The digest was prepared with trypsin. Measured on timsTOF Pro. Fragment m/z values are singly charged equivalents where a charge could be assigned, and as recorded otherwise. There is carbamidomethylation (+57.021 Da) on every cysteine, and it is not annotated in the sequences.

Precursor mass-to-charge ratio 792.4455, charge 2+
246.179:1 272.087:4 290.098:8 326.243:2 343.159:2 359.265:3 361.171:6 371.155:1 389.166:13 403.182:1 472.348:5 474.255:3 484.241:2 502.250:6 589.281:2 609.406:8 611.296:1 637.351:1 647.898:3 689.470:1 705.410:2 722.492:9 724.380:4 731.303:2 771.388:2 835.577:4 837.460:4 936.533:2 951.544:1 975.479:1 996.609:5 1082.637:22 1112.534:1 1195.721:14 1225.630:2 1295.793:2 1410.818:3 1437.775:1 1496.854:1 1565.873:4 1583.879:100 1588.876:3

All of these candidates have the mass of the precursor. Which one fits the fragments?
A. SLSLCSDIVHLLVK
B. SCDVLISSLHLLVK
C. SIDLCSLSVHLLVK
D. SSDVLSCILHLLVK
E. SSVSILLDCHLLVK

D, SSDVLSCILHLLVK. Ion matches (b and y): 9 for A, 10 for B, 9 for C, 19 for D and 12 for E.

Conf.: 0.99
Annotation: y2 (246.179), b3-H2O (272.087), b3 (290.098), int(LLV) (326.243), y3 (359.265), a4 (361.171), b4-H2O (371.155), b4 (389.166), y4 (472.348), a5 (474.255), b5-H2O (484.241), b5 (502.250), b6 (589.281), y5 (609.406), y11²⁺ (647.898), y12²⁺ (705.410), y6 (722.492), b7-H2O (731.303), y7 (835.577), b9 (975.479), y9 (1082.637), b10 (1112.534), y10 (1195.721), b11 (1225.630), b13 (1437.775), y13 (1496.854), precursor (1583.879)